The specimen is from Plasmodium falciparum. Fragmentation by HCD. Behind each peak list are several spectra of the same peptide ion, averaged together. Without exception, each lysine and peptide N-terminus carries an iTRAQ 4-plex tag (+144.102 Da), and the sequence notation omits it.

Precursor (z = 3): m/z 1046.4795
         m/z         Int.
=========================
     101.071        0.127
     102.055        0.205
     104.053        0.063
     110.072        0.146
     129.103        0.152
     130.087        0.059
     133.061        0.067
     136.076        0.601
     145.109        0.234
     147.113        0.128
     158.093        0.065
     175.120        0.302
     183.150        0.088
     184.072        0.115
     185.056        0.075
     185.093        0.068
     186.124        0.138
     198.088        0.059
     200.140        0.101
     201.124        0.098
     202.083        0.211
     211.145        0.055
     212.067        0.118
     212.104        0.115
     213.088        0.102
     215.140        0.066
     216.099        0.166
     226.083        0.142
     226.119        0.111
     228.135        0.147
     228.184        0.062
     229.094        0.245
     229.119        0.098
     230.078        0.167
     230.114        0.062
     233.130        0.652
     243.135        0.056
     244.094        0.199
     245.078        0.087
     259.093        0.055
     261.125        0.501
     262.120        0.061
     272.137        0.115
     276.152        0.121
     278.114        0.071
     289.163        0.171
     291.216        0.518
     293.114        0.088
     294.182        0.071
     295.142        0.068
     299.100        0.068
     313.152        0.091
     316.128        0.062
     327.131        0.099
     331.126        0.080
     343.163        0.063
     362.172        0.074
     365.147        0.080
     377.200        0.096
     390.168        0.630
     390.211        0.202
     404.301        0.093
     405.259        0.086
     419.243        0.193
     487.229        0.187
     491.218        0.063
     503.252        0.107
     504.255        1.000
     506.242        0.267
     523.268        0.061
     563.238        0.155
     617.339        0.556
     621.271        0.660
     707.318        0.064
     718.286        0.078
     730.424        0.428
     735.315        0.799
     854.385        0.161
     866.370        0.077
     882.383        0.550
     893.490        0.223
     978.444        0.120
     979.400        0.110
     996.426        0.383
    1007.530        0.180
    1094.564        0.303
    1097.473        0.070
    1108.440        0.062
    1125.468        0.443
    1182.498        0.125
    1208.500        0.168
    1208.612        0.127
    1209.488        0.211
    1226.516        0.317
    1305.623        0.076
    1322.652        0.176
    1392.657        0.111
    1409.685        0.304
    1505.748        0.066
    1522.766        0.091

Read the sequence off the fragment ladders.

The precursor at m/z 1046.4795, charge 3+, has a neutral mass of 3136.417 Da.

Stepping through the y ions from the C-terminus, beginning from water plus a proton (19.018):
y1 175.120: +156.102 = R
y2 289.163: +114.043 = N
y3 390.211: +101.048 = T
y4 504.255: +114.044 = N
y5 617.339: +113.084 = L/I
y6 730.424: +113.085 = L/I
y7 893.490: +163.066 = Y
y8 1007.530: +114.040 = N
y9 1094.564: +87.034 = S
y10 1208.612: +114.048 = N
y11 1322.652: +114.040 = N
y12 1409.685: +87.033 = S
y13 1522.766: +113.081 = L/I
The whole peptide (MH+) lies 1614.66 above the last y ion, matching a gap, not read here

In the b series, reading runs from the N-terminus and begins at a proton (1.007):
b1 276.152: +275.145 = M with the terminal +144.10
b2 377.200: +101.048 = T
b3 506.242: +129.042 = E
b4 621.271: +115.029 = D
b5 735.315: +114.044 = N
b6 882.383: +147.068 = F
b7 996.426: +114.043 = N
b8 1125.468: +129.042 = E
b9 1226.516: +101.048 = T

Between the cleavages of b 1226.516 and y 1522.766, by the precursor mass: 389.15 = a gap, not read here

That gives MTEDNFNET(389.15 Da)LSNNSNYLLNTNR; these steps do not settle the rest. Any L could be I.

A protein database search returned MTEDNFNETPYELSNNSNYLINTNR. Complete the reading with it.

389.15 = PYE (calculated 389.159)
Whole peptide: calculated 3136.417 Da, measured 3136.417.

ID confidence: 99%
Fragment ions: 175.120 y(1); 289.163 y(2); 390.211 y(3); 504.255 y(4); 617.339 y(5); 730.424 y(6); 893.490 y(7); 1007.530 y(8); 1094.564 y(9); 1208.612 y(10); 1322.652 y(11); 1409.685 y(12); 1522.766 y(13); 276.152 b(1); 377.200 b(2); 506.242 b(3); 621.271 b(4); 735.315 b(5); 882.383 b(6); 996.426 b(7); 1125.468 b(8); 1226.516 b(9); 158.093 y(1)-17; 272.137 y(2)-17; 487.229 y(4)-17; 1305.623 y(11)-17; 1392.657 y(12)-17; 1505.748 y(13)-17; 718.286 b(5)-17; 979.400 b(7)-17; 1108.440 b(8)-17; 1208.500 b(9)-18; 1209.488 b(9)-17; 707.318 a(5); 854.385 a(6); 1097.473 a(8); 184.072 int. SN-18; 198.088 int. NT-18; 200.140 int. IN-28; 201.124 int. LS; 202.083 int. SN; 215.140 int. EL-28; 216.099 int. NT; 226.083 int. NE-18; 228.135 int. IN; 229.094 int. NN; 230.078 int. DN; 233.130 int. PY-28; 243.135 int. EL; 244.094 int. NE; 245.078 int. ED; 261.125 int. PY; 262.120 int. NF; 278.114 int. NY; 293.114 int. YE; 316.128 int. SNN; 362.172 int. TPY; 365.147 int. SNY; 390.168 int. PYE; 491.218 int. ETPY; 503.252 int. PYEL; 102.055 imm E; 104.053 imm M; 136.076 imm Y; 145.109 whole tag